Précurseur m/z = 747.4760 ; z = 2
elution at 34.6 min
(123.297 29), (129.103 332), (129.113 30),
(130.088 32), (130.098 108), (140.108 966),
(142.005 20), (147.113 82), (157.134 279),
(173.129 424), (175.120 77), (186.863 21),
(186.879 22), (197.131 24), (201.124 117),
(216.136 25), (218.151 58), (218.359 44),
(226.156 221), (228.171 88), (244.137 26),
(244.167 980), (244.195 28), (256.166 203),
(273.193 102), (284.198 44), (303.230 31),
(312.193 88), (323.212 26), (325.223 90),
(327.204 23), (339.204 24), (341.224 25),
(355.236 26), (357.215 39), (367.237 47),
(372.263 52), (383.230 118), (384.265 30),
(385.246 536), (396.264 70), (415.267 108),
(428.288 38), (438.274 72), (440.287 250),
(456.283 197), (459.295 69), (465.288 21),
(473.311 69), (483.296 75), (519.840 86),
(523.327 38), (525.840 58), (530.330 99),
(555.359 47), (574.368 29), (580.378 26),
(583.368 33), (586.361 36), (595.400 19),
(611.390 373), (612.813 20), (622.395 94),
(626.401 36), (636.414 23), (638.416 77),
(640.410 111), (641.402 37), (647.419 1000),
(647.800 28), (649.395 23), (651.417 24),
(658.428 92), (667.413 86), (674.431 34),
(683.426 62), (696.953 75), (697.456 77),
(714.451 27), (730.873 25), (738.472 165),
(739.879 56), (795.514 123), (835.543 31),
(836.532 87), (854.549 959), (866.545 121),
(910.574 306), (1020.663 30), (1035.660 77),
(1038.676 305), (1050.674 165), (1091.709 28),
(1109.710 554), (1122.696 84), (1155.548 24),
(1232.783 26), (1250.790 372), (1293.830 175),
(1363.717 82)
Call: TVK(+56.03)AK(+56.03)PVKASKPK
Match probability: 90%
Formula: C69H124N18O18
Calculated monoisotopic mass: 1492.9341 Da
Matched intensity: 71%
Bond coverage: 11 of 12
Protein match: Histone H1.0 (H1-0, P07305)
Protein's organism: Homo sapiens
Order taken from the database: P6-V7
Matched peaks:
ion	m/z
y1-H2O	129.103
y1-NH3	130.088
y1	147.113
a2	173.129
int PV	197.131
b2	201.124
int SK	216.136
y2-H2O	226.156
int VK	228.171
y2	244.167
int K(+56.03)A	256.166
int VK(+56.03)	284.198
int PVK	325.223
y3-NH3	355.236
b3-H2O	367.237
y3	372.263
b3	385.246
int PVKA	396.264
int KASK	415.267
a4	428.288
b4-H2O	438.274
int K(+56.03)AK(+56.03)	440.287
b4	456.283
y4	459.295
int PVKAS	483.296
y9++	519.840
y5	530.330
y10++	555.359
int PVKASK	611.390
b5-H2O	622.395
y11-H2O++	638.416
b5	640.410
y6-NH3	641.402
y11++	647.419
y6	658.428
b12++	674.431
y12++	696.953
y12++ 13C	697.456
parent-H2O++	738.472
b7	836.532
y8	854.549
y9-H2O	1020.663
b9	1035.660
y9	1038.676
y10-H2O	1091.709
y10	1109.710
b10	1122.696
b11-H2O	1232.783
b11	1250.790
y11	1293.830

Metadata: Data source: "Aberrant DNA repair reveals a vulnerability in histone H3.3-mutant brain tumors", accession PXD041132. The sample was prepared from Homo sapiens. Recorded for this sample: strain: U2OS; material: cells (histone gel bands from total extract). Protease: trypsin. Instrument: Q Exactive HF (fragmentation by HCD).